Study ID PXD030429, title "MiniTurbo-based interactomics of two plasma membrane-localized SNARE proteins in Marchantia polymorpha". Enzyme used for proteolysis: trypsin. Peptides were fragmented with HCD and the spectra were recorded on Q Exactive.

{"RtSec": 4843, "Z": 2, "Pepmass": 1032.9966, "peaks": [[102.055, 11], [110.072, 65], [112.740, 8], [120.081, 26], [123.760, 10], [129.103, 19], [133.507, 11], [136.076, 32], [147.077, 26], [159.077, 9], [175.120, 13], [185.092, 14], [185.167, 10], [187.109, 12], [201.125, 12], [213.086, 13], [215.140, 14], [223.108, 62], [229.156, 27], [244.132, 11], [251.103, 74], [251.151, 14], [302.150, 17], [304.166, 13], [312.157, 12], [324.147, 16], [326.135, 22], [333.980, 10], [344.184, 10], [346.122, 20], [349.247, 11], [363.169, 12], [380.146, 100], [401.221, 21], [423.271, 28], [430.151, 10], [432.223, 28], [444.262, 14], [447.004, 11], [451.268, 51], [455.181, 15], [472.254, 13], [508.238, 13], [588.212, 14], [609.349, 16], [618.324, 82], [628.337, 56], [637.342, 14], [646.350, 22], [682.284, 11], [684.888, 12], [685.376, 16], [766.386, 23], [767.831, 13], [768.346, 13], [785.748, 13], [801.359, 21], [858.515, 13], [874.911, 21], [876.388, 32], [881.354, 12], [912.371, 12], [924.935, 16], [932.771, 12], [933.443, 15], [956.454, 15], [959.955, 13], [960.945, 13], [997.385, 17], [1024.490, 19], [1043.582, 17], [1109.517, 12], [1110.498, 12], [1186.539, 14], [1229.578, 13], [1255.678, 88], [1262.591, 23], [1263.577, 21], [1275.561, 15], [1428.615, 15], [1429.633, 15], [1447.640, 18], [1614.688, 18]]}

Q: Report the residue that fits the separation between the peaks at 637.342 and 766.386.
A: Observed difference: 129.044. Matching residue: glutamate (E). Residue mass: 129.043.

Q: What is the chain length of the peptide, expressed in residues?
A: 19 amino acid residues.

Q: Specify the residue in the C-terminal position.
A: Q (glutamine).

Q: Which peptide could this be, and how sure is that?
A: VTIHWELDDGSGHPGFVAQ
Match confidence: secure

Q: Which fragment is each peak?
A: imm E (102.055), imm H (110.072), imm F (120.081), y(1) (147.077), b(2) (201.125), internal-PGF (302.150), internal-GFV (304.166), a(4) (423.271), b(4) (451.268), internal-PGFVA (472.254), a(5) (609.349), y(6) (618.324), b(5) (637.342), b(6) (766.386), b(15)++ (801.359), b(16)++ (874.911), y(16)++ (876.388), y(10) (956.454), b(18)++ (959.955), precursor-NH3++ (1024.490), b(9) (1109.517), y(14) (1428.615), b(13)-H2O (1429.633), b(13) (1447.640), y(15) (1614.688)

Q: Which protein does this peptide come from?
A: Molybdopterin biosynthesis protein CNX1 (AXG93_4295s1190, A0A176WB58), residues 349 to 367; the same sequence is also encoded elsewhere (other genes: 1).

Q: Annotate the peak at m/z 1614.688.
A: m/z 1614.688 corresponds to y(15), i.e. the last 15 residues (WELDDGSGHPGFVAQ), charge 1+.

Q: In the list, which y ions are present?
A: y1, y6, y10, y14, y15 and y16.

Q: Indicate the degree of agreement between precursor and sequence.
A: The error is +4.1 ppm relative to the theoretical m/z of 1032.9923.